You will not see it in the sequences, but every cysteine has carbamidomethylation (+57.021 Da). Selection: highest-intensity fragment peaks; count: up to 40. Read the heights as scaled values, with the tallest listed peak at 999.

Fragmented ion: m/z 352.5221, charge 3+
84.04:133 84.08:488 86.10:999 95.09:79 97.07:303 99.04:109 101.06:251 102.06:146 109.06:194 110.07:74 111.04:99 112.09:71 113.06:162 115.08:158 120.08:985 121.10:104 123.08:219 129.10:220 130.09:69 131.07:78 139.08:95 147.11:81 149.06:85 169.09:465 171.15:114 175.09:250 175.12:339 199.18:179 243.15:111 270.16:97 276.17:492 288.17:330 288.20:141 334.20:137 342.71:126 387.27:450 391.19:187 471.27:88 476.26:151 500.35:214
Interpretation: KLFEFDTR
Match confidence: good
Mods: none
Molecular formula: C49H74N12O14
Intensity explained: 42%
Bond coverage: 3 of 7
Source protein: WD repeat domain phosphoinositide-interacting protein 4 (Wdr45, Q91VM3)
Residues: 134-141
Precursor neutral mass: 1054.544 Da
Labelled peaks: [(84.04, "immonium E-H2O"), (84.08, "immonium K-NH3"), (86.10, "immonium L/I"), (102.06, "immonium E"), (112.09, "immonium R-NH3"), (120.08, "immonium F"), (175.12, "y1"), (276.17, "y2"), (391.19, "y3")]

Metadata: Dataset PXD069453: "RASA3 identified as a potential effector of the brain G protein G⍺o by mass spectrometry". Derived from Mus musculus. Conditions of this sample: material: whole brain lysate immunoprecipitate; treatment: anti-Gαo IP, GTPγS; dose: 100 µM nucleotide; extract: gel plug in-gel tryptic digest. Proteolytic enzyme: trypsin. Recorded on Q Exactive Plus.